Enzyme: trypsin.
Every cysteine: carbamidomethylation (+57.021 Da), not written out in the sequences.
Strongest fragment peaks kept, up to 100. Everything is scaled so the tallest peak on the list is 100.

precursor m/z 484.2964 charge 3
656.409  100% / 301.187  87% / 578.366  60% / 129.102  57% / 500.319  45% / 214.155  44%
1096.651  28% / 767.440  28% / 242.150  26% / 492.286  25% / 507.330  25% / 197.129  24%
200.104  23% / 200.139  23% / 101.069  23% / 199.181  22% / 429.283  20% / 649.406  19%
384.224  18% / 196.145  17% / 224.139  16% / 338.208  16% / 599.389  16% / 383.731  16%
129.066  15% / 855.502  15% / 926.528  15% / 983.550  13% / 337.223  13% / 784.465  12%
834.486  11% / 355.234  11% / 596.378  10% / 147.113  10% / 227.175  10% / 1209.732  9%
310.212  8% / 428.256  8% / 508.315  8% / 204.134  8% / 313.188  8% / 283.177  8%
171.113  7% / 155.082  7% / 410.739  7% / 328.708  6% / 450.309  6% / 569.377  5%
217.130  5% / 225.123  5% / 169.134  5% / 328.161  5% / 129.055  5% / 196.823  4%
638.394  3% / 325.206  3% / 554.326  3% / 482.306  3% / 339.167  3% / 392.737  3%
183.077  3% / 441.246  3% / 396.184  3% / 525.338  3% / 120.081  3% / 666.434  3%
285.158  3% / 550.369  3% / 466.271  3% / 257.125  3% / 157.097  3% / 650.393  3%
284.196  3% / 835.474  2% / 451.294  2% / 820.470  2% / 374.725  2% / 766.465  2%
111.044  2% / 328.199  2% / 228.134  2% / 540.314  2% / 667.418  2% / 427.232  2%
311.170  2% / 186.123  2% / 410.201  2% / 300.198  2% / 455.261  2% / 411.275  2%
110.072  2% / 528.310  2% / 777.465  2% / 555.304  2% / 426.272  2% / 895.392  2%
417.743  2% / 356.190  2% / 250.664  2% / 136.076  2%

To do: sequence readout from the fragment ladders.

Precursor m/z 484.2964, charge 3+, neutral mass 1449.867 Da.

Stepping through the y ions from the C-terminus, beginning from water plus a proton (19.018):
y1 147.113: +128.095 = K
y2 204.134: +57.021 = G
y3 301.187: +97.053 = P
y4 429.283: +128.096 = K
y5 500.319: +71.036 = A
y6 599.389: +99.070 = V
y7 656.409: +57.020 = G
y8 784.465: +128.056 = Q
y9 855.502: +71.037 = A
y? 1096.651: +241.149 = a gap that could be L/I + Q
y? 1209.732: +113.081 = L/I
Intact peptide (MH+) less the final y ion: 241.14 = a gap that could be L/I + Q

b ions, from the N-terminus, starting at a proton (1.007):
b2 242.150: +241.143 = a gap that could be L/I + Q
b3 355.234: +113.084 = L/I
b5 525.338: +170.104 = a gap that could be A + V, or G + L/I
b6 596.378: +71.040 = A
b7 667.418: +71.040 = A

Reading, N- to C-terminus: [gap 241.143]L[gap 170.104]AAQGVAKPGK (unresolved stretches are given as masses). Read L as L or I.

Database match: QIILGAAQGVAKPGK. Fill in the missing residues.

QI accounts for the 241.143 gap (calc. 241.143).
LG accounts for the 170.104 gap (calc. 170.106).
Whole peptide: calculated 1449.867 Da, measured 1449.867.

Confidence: 0.99
Interpreted peaks: internal-GA 129.066; y1-H2O+ 129.102; y1+ 147.113; internal-PG 155.082; internal-GV 157.097; internal-LG 171.113; y2-H2O+ 186.123; internal-II-CO 199.181; internal-AQ 200.104; internal-AK 200.139; y2+ 204.134; a2+ 214.155; b2-H2O+ 224.139; b2-NH3+ 225.123; internal-II 227.175; internal-GVA 228.134; b2+ 242.150; y5++ 250.664; internal-AQG 257.125; y3-H2O+ 283.177; internal-ILG 284.196; internal-QGV 285.158; y6++ 300.198; y3+ 301.187; internal-LGAA 313.188; internal-GAAQ 328.161; y7++ 328.708; b3-H2O+ 337.223; b3-NH3+ 338.208; b3+ 355.234; y8-NH3++ 384.224; y8++ 392.737; y4-H2O+ 411.275; y9++ 428.256; y4+ 429.283; b4-H2O+ 450.309; b4-NH3+ 451.294; y10-NH3++ 455.261; y11++ 492.286; y5+ 500.319; b5-H2O+ 507.330; b5-NH3+ 508.315; b5+ 525.338; y12-NH3++ 540.314; b6-H2O+ 578.366; b6+ 596.378; y6+ 599.389; b7-H2O+ 649.406; b7-NH3+ 650.393; y7+ 656.409; b7+ 667.418; y8-NH3+ 767.440; b8-H2O+ 777.465; y8+ 784.465; b9-H2O+ 834.486; b9-NH3+ 835.474; y9+ 855.502; y12+ 1096.651; y13+ 1209.732